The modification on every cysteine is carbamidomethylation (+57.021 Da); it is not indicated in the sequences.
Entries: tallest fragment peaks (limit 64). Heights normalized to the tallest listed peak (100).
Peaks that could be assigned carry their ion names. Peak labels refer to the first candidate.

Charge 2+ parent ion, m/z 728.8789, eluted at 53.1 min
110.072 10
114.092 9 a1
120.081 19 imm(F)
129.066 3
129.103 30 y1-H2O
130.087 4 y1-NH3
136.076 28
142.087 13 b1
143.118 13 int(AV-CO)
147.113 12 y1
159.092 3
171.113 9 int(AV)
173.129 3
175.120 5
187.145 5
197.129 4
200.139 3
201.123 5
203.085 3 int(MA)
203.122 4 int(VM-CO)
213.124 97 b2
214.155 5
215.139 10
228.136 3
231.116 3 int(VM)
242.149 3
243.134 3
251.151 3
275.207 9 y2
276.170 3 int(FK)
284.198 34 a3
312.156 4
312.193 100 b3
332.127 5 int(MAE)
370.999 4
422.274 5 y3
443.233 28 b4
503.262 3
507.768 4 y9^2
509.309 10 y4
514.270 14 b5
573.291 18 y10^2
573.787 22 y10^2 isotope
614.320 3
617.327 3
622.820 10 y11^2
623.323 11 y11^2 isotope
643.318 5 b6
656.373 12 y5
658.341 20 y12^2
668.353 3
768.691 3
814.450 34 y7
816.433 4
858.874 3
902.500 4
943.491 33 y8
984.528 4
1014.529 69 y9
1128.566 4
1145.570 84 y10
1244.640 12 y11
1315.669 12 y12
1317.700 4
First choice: (+42.01)-VAVMAESAFSFKK [99%]
Modifications: acetylation on the N-terminus
Elemental formula: C67H105N15O19S
Cleavages seen: 11 of 12
From protein: COP9 signalosome complex subunit 8 (COPS8, Q99627)
Location: 3-15

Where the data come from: The sample is from Homo sapiens. These are HCD spectra.